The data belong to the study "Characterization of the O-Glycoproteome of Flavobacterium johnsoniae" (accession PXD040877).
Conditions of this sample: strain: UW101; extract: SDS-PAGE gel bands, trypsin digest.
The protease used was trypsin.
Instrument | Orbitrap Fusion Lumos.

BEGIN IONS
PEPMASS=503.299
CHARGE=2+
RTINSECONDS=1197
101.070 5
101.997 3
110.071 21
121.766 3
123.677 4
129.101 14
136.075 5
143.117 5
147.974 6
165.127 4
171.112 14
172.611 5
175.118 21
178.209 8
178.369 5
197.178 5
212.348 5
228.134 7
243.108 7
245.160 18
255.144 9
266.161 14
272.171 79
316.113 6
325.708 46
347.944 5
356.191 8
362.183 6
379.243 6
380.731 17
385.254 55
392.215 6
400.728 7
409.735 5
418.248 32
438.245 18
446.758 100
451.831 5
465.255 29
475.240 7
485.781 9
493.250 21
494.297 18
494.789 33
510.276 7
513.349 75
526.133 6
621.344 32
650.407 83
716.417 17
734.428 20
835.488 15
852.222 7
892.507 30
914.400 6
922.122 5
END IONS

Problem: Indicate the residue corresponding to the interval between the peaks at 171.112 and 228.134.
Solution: For a gap of 57.022, the match is glycine (G), with residue mass 57.021.

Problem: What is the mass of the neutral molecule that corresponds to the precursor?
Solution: Taking the proton mass 1.00728 off the m/z and then multiplying by 2 gives 1004.583 Da.

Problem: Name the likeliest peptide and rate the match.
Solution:
#1 LGGQHKIPR: 0.99

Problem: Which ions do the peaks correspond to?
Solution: {"y1": 175.118, "y2": 272.171, "y3": 385.254, "y4": 513.349, "y5": 650.407, "y5++": 325.708, "y7": 835.488, "y7++": 418.248, "y8": 892.507, "y8++": 446.758, "b2": 171.112, "b3": 228.134, "b4": 356.191, "b5": 493.250, "b6": 621.344, "b7": 734.428, "y2-NH3": 255.144, "y7-NH3++": 409.735, "y8-NH3++": 438.245, "b5-H2O": 475.240, "b7-H2O": 716.417, "a2": 143.117, "a5": 465.255, "parent-H2O++": 494.297, "parent-NH3++": 494.789, "int(GGQ)": 243.108, "int(HK)": 266.161, "int(HKI)": 379.243, "Imm-Q": 101.070, "Imm-H": 110.071}

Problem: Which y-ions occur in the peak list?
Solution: y1, y2, y3, y4, y5, y7 and y8.

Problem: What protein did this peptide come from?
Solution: GH3 auxin-responsive promoter (Fjoh_1713, A5FJ81), residues 480 to 488.

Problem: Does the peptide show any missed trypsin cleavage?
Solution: 1, namely after K6.